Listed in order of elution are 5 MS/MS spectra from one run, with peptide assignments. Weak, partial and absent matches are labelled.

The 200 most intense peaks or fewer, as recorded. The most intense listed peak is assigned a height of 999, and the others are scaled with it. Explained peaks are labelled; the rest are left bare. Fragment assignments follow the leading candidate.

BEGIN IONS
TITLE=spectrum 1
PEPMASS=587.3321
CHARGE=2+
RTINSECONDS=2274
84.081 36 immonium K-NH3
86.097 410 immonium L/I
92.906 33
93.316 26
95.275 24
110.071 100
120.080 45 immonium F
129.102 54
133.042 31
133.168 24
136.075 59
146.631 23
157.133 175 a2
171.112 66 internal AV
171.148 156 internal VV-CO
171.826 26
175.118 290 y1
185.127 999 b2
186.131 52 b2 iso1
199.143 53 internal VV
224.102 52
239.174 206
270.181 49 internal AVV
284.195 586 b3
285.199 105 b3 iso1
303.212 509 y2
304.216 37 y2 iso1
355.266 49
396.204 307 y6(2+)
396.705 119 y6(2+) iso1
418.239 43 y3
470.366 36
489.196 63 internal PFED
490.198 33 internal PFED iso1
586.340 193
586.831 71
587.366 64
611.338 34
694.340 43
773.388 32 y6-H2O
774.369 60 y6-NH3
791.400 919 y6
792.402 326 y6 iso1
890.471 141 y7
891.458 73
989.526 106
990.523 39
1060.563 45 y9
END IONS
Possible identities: {"IAVVPFEDKR": "almost certain, 99%"}
Formula: C54H88N14O15; Calculated monoisotopic mass: 1172.6554 Da; Intensity explained: 81%; Species: Nitrospira moscoviensis

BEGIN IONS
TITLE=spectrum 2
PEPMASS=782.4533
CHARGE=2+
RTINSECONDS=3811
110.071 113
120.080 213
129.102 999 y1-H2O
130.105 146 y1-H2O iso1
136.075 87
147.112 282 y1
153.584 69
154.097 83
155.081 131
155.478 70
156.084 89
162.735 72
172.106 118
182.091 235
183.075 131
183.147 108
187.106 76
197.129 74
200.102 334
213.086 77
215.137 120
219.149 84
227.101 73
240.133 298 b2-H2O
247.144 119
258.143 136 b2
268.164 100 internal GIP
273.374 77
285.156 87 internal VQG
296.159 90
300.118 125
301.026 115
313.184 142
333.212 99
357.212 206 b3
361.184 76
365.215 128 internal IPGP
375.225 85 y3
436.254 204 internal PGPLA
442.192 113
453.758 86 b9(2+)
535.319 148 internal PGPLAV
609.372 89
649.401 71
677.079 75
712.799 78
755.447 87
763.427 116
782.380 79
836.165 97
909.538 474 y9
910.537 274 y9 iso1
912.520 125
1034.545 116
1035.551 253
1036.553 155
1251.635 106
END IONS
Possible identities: {"EKVQGIPGPLAVLDK": "highly likely, 90%"}
Formula: C71H122N18O21; Calculated monoisotopic mass: 1562.9032 Da; Intensity explained: 43%; Species: Nitrospira moscoviensis

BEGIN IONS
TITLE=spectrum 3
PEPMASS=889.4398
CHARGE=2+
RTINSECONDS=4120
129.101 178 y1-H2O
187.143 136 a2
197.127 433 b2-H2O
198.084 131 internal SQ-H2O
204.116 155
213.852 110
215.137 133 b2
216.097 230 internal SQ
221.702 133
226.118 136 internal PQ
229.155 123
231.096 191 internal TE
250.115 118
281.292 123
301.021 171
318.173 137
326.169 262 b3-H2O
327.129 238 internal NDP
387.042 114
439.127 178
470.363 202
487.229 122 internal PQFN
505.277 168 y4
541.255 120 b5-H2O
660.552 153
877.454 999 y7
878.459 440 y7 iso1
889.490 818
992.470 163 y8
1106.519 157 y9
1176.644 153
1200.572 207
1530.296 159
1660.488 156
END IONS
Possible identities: {"LTESQLNDPQFNMLK": "highly likely, 90%"}
Formula: C77H124N20O26S; Calculated monoisotopic mass: 1776.8716 Da; Intensity explained: 57%; Species: Nitrospira moscoviensis

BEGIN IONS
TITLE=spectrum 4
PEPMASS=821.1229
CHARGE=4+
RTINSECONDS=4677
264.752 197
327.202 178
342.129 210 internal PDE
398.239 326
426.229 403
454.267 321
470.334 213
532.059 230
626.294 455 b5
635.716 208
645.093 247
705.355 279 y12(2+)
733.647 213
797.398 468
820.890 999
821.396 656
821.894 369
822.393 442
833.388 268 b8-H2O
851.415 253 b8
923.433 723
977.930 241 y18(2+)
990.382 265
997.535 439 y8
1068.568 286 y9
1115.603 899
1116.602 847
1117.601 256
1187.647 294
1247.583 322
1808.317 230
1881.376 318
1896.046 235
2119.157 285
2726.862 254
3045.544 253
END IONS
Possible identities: {"EM[Oxidation]VHIPAGPFTMGSNDGDPDEAPEHQVFLK": "about even, 60%"}

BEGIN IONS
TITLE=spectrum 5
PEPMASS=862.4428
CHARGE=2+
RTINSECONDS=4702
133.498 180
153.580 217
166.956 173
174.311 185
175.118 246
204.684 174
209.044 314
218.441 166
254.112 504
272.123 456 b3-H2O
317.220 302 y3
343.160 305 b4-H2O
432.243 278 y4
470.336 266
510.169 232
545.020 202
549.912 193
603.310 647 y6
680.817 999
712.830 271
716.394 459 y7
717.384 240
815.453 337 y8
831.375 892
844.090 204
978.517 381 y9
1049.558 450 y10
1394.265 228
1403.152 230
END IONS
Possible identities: {"STTASNLAYVLGNDLGK": "highly likely, 90%"}
Formula: C74H122N20O27; Calculated monoisotopic mass: 1722.8788 Da; Intensity explained: 37%; Species: Nitrospira moscoviensis

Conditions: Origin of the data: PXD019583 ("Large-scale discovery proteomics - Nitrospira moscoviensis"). Biological source: Nitrospira moscoviensis. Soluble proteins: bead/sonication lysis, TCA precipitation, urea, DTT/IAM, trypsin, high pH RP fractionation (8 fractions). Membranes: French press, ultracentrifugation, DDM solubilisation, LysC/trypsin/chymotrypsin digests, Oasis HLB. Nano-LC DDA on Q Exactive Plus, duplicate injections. Sample conditions: run type: fraction series; strain: M-1; genome: NZ_CP011801.1; material: cells; medium: NOB mineral salts medium with nitrite; setting: membrane bioreactor, steady state; extract: soluble protein fraction, high pH reversed-phase fractionated; fraction: high pH fraction 5. Proteins were cut into peptides with trypsin.